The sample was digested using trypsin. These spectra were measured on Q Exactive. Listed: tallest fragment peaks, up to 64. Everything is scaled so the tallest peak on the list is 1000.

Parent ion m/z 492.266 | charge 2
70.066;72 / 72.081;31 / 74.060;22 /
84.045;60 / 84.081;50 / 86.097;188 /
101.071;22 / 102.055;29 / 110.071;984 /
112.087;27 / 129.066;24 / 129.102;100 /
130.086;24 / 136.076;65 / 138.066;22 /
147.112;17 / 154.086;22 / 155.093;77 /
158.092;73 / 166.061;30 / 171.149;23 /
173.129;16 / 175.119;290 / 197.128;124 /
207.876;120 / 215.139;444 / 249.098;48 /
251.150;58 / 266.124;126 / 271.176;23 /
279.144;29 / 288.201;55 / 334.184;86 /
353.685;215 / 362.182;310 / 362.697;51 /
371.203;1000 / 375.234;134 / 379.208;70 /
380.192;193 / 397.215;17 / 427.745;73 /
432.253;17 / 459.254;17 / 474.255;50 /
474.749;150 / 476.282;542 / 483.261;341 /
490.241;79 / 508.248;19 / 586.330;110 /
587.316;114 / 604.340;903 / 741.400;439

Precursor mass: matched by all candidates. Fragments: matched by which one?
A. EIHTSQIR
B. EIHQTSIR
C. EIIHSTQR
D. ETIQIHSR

Selected: B, EIHQTSIR.

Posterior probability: 99%
Ions assigned: y6++ 371.203, Imm-H 110.071, y5 604.340, y4 476.282, a2 215.139, y6 741.400, precursor-H2O++ 483.261, b3-H2O 362.182, y1 175.119, b3 380.192, Imm-L/I 86.097, y3 375.234, internal HQ 266.124, y5-NH3 587.316, y5-H2O 586.330, b4-H2O 490.241, y1-NH3 158.092, y7++ 427.745, internal IHQ 379.208, Imm-E-H2O 84.045, internal IH 251.150, y2 288.201, a1 102.055, Imm-R-NH3 112.087, y2-NH3 271.176, Imm-T 74.060, Imm-Q 101.071, b4 508.248, y4-NH3 459.254